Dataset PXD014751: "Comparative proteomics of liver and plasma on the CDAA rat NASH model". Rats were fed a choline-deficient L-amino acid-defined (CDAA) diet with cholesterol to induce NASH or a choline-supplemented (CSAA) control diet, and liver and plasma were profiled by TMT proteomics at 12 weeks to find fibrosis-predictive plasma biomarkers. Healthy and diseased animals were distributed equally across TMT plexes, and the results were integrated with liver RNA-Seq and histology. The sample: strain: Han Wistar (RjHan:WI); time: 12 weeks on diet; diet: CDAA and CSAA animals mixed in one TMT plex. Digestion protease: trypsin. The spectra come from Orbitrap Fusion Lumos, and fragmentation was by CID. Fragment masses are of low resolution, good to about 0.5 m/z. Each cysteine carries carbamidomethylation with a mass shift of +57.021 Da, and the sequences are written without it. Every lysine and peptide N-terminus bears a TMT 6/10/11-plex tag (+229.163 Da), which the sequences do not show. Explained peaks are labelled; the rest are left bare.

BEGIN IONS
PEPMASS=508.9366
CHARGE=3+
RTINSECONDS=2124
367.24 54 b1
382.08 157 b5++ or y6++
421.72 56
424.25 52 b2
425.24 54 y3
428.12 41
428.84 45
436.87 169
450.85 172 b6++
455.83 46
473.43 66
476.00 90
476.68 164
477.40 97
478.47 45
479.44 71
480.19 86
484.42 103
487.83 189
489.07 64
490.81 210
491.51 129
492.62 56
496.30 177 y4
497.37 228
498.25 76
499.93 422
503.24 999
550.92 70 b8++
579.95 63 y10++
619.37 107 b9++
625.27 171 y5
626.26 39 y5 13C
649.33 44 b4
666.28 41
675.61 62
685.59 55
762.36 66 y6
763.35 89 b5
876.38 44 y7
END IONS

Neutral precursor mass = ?
Computed: 1523.788 Da. Method: (m/z − 1.00728) × 3.

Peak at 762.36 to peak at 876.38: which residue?
The two peaks differ by 114.02; this matches asparagine (N), residue mass 114.04.

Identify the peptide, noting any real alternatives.
HGPQNHEAHLR
Estimated probability: 99%